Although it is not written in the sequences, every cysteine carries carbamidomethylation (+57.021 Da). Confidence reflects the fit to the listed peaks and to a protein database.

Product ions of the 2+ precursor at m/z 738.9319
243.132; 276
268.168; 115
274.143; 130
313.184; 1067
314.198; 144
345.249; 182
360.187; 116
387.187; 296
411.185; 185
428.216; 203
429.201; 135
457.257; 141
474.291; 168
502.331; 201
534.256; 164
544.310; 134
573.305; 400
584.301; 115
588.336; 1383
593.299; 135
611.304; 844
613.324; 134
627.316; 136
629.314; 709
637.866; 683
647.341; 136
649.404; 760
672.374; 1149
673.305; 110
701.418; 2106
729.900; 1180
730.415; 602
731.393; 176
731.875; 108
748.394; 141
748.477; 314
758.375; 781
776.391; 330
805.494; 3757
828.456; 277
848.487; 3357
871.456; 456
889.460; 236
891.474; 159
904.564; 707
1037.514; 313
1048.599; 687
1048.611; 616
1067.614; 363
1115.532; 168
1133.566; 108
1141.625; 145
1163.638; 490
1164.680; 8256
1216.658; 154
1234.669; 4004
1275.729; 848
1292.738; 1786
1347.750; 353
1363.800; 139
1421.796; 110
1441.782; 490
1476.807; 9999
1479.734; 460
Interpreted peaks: 313.184 (b3); 502.331 (y3); 573.305 (b5); 649.404 (y4); 672.374 (b6); 730.415 (prec-NH3++); 748.477 (y5); 805.494 (y6); 828.456 (b8); 904.564 (y7); 1067.614 (y8); 1164.680 (y9); 1292.738 (y10)
Candidate sequences:
* LAQPYVGVFLK(+86.04)R 0.90
Species: Mus musculus

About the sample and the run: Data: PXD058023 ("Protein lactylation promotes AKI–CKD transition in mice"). This sample is of Mus musculus origin. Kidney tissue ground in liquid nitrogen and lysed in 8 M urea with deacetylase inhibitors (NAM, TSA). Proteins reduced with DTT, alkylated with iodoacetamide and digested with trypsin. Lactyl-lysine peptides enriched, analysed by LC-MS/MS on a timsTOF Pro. Sample conditions: material: kidney. Enzyme used for proteolysis: trypsin. The instrument used was timsTOF Pro. Charge deconvolution was applied to those fragments whose charge was readable.